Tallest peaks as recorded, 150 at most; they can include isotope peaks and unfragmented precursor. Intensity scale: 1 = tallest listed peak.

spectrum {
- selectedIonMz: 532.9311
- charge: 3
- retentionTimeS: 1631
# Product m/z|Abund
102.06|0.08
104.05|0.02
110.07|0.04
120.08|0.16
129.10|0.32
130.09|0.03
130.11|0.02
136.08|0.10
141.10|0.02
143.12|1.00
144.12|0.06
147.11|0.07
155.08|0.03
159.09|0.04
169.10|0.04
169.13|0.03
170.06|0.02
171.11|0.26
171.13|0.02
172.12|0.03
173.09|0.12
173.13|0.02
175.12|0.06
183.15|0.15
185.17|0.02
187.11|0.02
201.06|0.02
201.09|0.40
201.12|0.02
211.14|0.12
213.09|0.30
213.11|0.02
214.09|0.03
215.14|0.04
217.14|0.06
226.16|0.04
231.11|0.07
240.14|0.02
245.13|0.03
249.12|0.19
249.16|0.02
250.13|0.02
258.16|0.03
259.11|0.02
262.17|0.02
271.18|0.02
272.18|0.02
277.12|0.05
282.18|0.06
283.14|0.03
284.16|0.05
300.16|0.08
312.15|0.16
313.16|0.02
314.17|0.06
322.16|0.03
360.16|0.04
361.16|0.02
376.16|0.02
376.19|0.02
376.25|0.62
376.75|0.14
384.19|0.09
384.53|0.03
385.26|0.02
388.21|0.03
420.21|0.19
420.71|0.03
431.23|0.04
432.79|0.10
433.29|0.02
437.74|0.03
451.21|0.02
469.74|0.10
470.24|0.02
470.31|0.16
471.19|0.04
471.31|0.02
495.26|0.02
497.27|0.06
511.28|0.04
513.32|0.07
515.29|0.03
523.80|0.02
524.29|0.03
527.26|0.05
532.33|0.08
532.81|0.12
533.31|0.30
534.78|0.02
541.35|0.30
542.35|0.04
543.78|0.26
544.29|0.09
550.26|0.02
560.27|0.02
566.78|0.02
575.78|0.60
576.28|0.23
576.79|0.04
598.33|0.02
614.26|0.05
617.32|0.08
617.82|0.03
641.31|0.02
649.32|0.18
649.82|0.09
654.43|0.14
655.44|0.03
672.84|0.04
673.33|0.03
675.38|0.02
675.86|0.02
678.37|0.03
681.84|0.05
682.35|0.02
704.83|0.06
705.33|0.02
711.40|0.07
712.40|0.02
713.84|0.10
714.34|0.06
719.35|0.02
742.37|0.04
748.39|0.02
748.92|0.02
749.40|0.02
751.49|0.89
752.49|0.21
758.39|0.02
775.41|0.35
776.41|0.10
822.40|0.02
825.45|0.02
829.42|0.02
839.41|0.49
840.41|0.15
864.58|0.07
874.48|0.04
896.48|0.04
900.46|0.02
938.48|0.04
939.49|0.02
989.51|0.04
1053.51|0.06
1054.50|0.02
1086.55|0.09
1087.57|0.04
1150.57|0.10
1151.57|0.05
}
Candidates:
- GIEFPDVPKYEM[Oxidation]R (99%)
Monoisotopic mass: 1595.7654 Da; Precursor mass error: +3.8 ppm; Explained intensity: 46%; Protein: Type-2 serine--tRNA ligase (serS, O30520); Organism: Methanococcus maripaludis; Observed mass: 1595.771 Da
Assignments:
143.12  a2
575.78  y9²⁺
839.41  y6
775.41  y6-CH4SO
171.11  b2
543.78  y9-CH4SO²⁺
576.28  y9²⁺ isotope
420.21  y6²⁺
649.32  y10²⁺
120.08  F immonium
312.15  internal PDV
840.41  y6 isotope
1150.57  y9
713.84  y11²⁺
776.41  y6-CH4SO isotope
469.74  y7²⁺
136.08  Y immonium
649.82  y10²⁺ isotope
544.29  y9-CH4SO²⁺ isotope
1086.55  y9-CH4SO
617.32  y10-CH4SO²⁺
102.06  E immonium
300.16  b3
1053.51  y8
704.83  y11-H2O²⁺
714.34  y11²⁺ isotope
144.12  a2 isotope
175.12  y1
527.26  y8²⁺
681.84  y11-CH4SO²⁺
614.26  y4
1151.57  y9 isotope
938.48  y7
989.51  y8-CH4SO
874.48  y7-CH4SO
1087.57  y9-CH4SO isotope
360.16  internal FPD
576.79  y9²⁺ 2nd isotope
420.71  y6²⁺ isotope
258.16  y2-CH4SO
388.21  y6-CH4SO²⁺
172.12  b2 isotope
437.74  y7-CH4SO²⁺
322.16  y2
705.33  y11-H2O²⁺ isotope
495.26  y8-CH4SO²⁺
470.24  y7²⁺ isotope
361.16  internal FPD isotope
566.78  y9-H2O²⁺
550.26  y4-CH4SO
104.05  M immonium
313.16  internal PDV isotope
939.49  y7 isotope

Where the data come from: The study's record names Nitratidesulfovibrio vulgaris str. Hildenborough and Methanococcus maripaludis S2. Sample conditions: treatment: monoculture; material: whole cells; medium: CCMA medium, anaerobic, 37 °C; time: stationary phase. Proteolysis: trypsin. Instrument used: Orbitrap Exploris 480. Fragmentation used: HCD.